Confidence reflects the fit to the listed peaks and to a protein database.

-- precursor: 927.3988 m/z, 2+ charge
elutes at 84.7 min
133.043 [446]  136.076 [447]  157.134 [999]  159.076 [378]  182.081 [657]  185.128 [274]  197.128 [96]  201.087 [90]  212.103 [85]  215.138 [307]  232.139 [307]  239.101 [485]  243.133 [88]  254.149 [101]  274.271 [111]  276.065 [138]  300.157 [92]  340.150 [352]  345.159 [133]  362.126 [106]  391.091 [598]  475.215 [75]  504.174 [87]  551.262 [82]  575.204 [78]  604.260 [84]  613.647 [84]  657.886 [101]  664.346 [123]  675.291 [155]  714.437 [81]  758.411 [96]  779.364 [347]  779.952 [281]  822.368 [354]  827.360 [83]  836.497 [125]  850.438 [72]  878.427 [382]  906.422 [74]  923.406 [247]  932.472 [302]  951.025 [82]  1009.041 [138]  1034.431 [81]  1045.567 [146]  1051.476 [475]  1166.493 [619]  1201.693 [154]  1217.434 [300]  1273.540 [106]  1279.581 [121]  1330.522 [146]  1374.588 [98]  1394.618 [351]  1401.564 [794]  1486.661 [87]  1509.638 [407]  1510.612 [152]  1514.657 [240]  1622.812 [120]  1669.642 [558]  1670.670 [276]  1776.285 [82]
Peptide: AIC(+57.02)DDLDQTFAELTGY plus a sodium ion in place of a proton (+21.982 Da), site not determined - 90%
Species: Drosophila melanogaster; Measured neutral mass: 1852.783 Da
Fragment matches:
133.043 [446](immonium C(cam))  136.076 [447](immonium Y)  157.134 [999](a2)  159.076 [378](TG internal)  182.081 [657](y1)  185.128 [274](b2)  197.128 [96](LT-H2O internal)  201.087 [90](n/a)  212.103 [85](n/a)  215.138 [307](LT internal)  232.139 [307](n/a)  239.101 [485](y2)  243.133 [88](n/a)  254.149 [101](n/a)  274.271 [111](n/a)  276.065 [138](C(+57.02)D internal)  300.157 [92](n/a)  340.150 [352](y3)  345.159 [133](b3)  362.126 [106](n/a)  391.091 [598](C(+57.02)DD internal)  475.215 [75](n/a)  504.174 [87](IC(+57.02)DD internal)  551.262 [82](n/a)  575.204 [78](b5)  604.260 [84](y5)  613.647 [84](n/a)  657.886 [101](n/a)  664.346 [123](n/a)  675.291 [155](y6)  714.437 [81](n/a)  758.411 [96](n/a)  779.364 [347](n/a)  779.952 [281](n/a)  822.368 [354](y7)  827.360 [83](n/a)  836.497 [125](n/a)  850.438 [72](n/a)  878.427 [382](n/a)  906.422 [74](n/a)  923.406 [247](y8)  932.472 [302](n/a)  951.025 [82](n/a)  1009.041 [138](n/a)  1034.431 [81](y9-NH3)  1045.567 [146](n/a)  1051.476 [475](y9)  1166.493 [619](y10)  1201.693 [154](n/a)  1217.434 [300](n/a)  1273.540 [106](n/a)  1279.581 [121](y11)  1330.522 [146](n/a)  1374.588 [98](n/a)  1394.618 [351](y12)  1401.564 [794](b12)  1486.661 [87](n/a)  1509.638 [407](y13)  1510.612 [152](n/a)  1514.657 [240](b13)  1622.812 [120](n/a)  1669.642 [558](y14)  1670.670 [276](n/a)  1776.285 [82](n/a)

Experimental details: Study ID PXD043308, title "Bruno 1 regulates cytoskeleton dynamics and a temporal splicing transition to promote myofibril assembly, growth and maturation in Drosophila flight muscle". Sample source (organism): Drosophila melanogaster. Sample details: material: flight muscle. Peptides were generated by digestion with trypsin. MS/MS on Q Exactive HF, fragmentation by HCD.